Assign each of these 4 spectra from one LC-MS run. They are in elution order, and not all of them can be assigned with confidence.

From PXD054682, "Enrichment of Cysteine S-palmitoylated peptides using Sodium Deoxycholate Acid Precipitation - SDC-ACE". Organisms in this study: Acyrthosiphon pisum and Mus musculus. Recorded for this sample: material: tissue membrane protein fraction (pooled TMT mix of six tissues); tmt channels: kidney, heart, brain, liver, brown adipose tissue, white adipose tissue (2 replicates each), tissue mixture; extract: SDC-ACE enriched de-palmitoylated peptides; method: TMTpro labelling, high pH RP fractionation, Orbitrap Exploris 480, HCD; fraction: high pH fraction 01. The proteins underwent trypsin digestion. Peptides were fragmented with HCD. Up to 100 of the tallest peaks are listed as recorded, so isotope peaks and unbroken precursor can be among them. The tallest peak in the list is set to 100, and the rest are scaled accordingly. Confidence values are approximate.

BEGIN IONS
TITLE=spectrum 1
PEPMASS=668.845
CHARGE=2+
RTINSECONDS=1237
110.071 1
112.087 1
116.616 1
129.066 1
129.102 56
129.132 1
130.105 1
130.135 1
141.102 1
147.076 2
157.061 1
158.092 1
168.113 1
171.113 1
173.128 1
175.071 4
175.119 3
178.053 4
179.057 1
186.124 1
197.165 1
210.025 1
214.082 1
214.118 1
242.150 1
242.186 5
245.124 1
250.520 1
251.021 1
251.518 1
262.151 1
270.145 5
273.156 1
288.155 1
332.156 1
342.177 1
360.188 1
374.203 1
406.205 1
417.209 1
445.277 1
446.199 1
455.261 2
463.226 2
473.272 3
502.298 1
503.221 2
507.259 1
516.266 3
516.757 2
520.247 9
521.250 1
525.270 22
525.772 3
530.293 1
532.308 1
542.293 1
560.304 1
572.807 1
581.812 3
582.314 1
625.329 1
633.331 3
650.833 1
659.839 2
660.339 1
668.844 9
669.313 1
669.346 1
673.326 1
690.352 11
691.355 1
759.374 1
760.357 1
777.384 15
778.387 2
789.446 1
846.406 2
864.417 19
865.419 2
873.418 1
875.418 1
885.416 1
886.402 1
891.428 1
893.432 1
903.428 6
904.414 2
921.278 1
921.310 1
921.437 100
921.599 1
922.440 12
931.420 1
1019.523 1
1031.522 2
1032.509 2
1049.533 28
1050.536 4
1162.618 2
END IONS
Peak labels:
imm. R-NH3 112.09
a(2) 147.08
b(2)-H2O 157.06
y(1)-NH3 158.09
int GL 171.11
b(2) 175.07
y(1) 175.12
int KG 186.12
int IK 242.19
y(2)-NH3 245.12
y(2) 262.15
b(3)-H2O 270.15
int KGS 273.16
b(3) 288.16
y(3)-NH3 332.16
int KGSS 360.19
y(4) 406.21
a(5) 445.28
y(5)-NH3 446.20
b(5)-H2O 455.26
y(5) 463.23
b(5) 473.27
y(6)-NH3 503.22
y(12)-H2O++ 516.27
y(12)-NH3++ 516.76
y(6) 520.25
y(6) 13C 521.25
y(12)++ 525.27
y(12)++ 13C 525.77
a(6) 532.31
b(6)-H2O 542.29
b(6) 560.30
y(13)-H2O++ 572.81
y(13)++ 581.81
y(13)++ 13C 582.31
y(14)++ 625.33
y(7) 633.33
prec-H2O++ 659.84
prec-H2O++ 13C 660.34
prec++ 668.84
prec++ 13C 669.35
y(8)-NH3 673.33
y(8) 690.35
y(8) 13C 691.36
y(9)-H2O 759.37
y(9)-NH3 760.36
y(9) 777.38
y(9) 13C 778.39
y(10)-H2O 846.41
y(10) 864.42
y(10) 13C 865.42
y(11)-H2O 903.43
y(11)-NH3 904.41
y(11) 921.44
y(11) 13C 922.44
y(12)-H2O 1031.52
y(12)-NH3 1032.51
y(12) 1049.53
y(12) 13C 1050.54
y(13) 1162.62
Candidate sequences:
#1 SSIKGSSGLGGGSSR: high, 99%
Elemental formula: C52H93N19O22
Backbone bonds with an ion: 13 of 14
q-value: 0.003

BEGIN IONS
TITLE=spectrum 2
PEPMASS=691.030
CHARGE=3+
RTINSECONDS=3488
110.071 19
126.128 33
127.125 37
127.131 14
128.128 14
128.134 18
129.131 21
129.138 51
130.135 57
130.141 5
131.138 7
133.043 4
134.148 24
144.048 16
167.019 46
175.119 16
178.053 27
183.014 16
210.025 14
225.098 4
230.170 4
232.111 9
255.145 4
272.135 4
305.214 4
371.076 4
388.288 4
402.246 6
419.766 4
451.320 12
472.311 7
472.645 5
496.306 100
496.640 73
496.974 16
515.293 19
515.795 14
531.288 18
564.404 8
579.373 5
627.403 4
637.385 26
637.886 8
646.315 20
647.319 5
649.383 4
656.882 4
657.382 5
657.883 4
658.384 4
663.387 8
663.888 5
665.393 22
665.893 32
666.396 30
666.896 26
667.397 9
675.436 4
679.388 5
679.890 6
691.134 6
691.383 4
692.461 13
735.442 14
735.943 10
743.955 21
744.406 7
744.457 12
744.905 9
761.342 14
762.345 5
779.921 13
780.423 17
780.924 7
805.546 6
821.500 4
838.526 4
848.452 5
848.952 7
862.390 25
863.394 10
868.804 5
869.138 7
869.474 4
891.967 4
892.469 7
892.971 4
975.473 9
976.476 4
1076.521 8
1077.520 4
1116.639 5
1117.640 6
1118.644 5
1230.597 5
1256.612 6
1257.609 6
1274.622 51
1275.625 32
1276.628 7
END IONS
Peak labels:
imm. H 110.07
y(1) 175.12
y(2)-NH3 255.15
y(9)++ 515.29
y(9)++ 13C 515.80
y(13)++ 744.41
y(13)++ 13C 744.91
y(14)++ 779.92
y(14)++ 13C 780.42
y(14)++ 13C2 780.92
y(15)++ 848.45
y(15)++ 13C 848.95
y(16)++ 891.97
y(16)++ 13C 892.47
y(16)++ 13C2 892.97
Candidate sequences:
#1 SSLSHAMVIDSRNSSILPR at M+1: fairly high, 90%
Elemental formula: C86H148N28O29S
Backbone bonds with an ion: 6 of 18
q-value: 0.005
Taxon: Mus musculus

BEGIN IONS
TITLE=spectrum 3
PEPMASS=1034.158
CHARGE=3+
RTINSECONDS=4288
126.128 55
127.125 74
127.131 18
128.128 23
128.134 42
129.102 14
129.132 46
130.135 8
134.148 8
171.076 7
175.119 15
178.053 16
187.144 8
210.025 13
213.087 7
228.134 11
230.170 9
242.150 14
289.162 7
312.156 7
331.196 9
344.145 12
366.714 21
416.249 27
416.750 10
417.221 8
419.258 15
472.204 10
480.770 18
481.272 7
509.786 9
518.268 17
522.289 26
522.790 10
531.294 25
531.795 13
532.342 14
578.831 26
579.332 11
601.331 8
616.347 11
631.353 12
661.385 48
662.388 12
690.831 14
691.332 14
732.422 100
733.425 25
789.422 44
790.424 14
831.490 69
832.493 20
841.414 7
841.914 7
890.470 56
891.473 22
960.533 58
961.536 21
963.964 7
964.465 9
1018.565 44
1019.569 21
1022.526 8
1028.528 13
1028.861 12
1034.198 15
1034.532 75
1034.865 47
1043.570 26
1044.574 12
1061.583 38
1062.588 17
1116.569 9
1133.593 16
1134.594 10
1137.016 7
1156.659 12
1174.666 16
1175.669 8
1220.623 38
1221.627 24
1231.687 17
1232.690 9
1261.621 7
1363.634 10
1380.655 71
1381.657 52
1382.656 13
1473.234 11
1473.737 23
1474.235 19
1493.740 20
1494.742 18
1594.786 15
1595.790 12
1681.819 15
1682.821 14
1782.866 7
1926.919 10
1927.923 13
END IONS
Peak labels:
y(1)-H2O 129.10
y(3)++ 187.14
b(3) 344.15
b(4) 472.20
y(10) 1261.62
Candidate sequences:
#1 N[Deamidated]DLQLQVQAEQDNLNDAEERC[Carbamidomethyl]DQLIK: medium, 65%

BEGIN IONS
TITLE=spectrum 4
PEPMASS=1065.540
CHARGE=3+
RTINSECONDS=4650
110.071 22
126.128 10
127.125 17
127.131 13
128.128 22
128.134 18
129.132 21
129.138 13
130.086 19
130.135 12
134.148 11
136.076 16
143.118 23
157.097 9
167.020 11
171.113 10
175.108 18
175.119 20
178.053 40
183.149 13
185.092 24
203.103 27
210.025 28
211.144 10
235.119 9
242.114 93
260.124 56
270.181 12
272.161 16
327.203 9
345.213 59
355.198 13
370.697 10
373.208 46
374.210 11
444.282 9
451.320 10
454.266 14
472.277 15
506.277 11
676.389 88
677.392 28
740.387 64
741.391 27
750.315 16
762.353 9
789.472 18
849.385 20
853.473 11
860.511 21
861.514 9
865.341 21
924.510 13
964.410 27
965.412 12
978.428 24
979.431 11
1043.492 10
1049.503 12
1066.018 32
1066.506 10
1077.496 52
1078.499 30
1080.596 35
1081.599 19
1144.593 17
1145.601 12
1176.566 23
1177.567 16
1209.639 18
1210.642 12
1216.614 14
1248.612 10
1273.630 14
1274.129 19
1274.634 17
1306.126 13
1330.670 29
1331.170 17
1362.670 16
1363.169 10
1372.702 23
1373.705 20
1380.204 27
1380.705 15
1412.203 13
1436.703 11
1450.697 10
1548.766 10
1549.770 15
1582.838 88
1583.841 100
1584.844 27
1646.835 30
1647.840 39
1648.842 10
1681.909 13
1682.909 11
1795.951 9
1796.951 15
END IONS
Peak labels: none
Candidate sequences: none found